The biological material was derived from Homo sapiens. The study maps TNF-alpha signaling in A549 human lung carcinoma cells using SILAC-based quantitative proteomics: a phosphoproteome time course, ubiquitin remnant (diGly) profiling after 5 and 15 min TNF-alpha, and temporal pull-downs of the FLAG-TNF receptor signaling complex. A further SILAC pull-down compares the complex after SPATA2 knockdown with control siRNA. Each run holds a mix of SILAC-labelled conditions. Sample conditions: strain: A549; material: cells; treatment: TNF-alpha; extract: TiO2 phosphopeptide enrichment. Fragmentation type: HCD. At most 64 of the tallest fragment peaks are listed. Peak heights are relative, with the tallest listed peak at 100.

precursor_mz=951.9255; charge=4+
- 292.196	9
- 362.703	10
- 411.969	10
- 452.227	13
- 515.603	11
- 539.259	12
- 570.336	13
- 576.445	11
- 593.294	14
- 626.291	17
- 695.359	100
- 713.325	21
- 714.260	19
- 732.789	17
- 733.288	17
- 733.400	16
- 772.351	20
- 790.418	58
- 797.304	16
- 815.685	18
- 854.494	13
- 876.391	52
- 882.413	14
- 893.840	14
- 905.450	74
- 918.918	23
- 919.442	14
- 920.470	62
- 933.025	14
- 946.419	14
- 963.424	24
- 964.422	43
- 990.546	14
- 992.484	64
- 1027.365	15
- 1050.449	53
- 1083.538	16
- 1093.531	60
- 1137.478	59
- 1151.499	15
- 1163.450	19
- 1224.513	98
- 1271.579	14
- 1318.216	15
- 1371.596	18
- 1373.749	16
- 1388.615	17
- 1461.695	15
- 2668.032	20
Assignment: SRTGSRAGSRRGSFDATGSGFSM(+15.99)TFSSSSYSSSGYGR (confidence 90%)
Error: -5.6 ppm | Cleavages seen: 11 of 36 | Protein match: Plectin (PLEC, Q15149) | Species: Homo sapiens
Fragment assignments: 1224.513 is y12 | 1093.531 is b22^2+ | 1137.478 is y11 | 1050.449 is y10 | 876.391 is y8 | 963.424 is y9 | 713.325 is y7 | 1371.596 is y13 | 626.291 is y6 | 452.227 is y4 | 539.259 is y5